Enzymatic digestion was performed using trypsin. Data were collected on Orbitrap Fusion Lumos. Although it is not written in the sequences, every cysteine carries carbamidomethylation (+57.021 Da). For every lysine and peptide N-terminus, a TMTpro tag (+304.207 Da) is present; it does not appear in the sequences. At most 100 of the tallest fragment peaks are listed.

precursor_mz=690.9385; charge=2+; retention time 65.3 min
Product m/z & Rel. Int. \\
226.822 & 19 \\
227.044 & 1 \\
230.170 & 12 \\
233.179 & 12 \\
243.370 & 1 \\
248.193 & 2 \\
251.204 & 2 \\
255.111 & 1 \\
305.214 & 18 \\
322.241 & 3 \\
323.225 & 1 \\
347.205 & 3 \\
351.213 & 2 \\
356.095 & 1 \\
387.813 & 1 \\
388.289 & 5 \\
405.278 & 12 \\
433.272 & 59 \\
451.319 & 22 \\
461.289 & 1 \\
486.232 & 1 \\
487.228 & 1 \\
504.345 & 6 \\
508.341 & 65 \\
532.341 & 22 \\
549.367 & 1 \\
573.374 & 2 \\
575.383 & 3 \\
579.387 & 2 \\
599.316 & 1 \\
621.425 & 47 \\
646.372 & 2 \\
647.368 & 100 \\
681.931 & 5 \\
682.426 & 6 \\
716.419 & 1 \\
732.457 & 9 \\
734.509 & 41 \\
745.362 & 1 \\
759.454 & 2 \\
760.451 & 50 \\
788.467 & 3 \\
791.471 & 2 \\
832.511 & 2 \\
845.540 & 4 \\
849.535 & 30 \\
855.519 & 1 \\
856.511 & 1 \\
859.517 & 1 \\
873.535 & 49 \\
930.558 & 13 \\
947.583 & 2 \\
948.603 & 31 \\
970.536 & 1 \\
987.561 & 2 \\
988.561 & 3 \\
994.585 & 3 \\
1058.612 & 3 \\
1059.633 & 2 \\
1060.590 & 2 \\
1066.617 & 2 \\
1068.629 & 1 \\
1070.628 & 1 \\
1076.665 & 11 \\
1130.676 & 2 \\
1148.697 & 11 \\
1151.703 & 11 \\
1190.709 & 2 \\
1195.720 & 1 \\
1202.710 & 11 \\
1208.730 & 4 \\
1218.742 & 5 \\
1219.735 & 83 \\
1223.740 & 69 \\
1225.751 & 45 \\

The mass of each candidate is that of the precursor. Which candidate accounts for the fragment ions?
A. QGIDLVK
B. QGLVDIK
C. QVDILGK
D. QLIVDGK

(C)
Looking at matched b and y ions, we get 4 for A, 4 for B, 12 for C and 6 for D.

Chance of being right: 0.95
Assignments: 451.319 y(1)+; 508.341 y(2)+; 621.425 y(3)+; 734.509 y(4)+; 849.535 y(5)+; 948.603 y(6)+; 433.272 b(1)+; 532.341 b(2)+; 647.368 b(3)+; 760.451 b(4)+; 873.535 b(5)+; 930.558 b(6)+; 832.511 y(5)-NH3+; 855.519 b(5)-H2O+; 856.511 b(5)-NH3+; 405.278 a(1)+; 504.345 a(2)+; 732.457 a(4)+; 845.540 a(5)+; 681.931 parent-H2O++; 682.426 parent-NH3++; 305.214 whole tag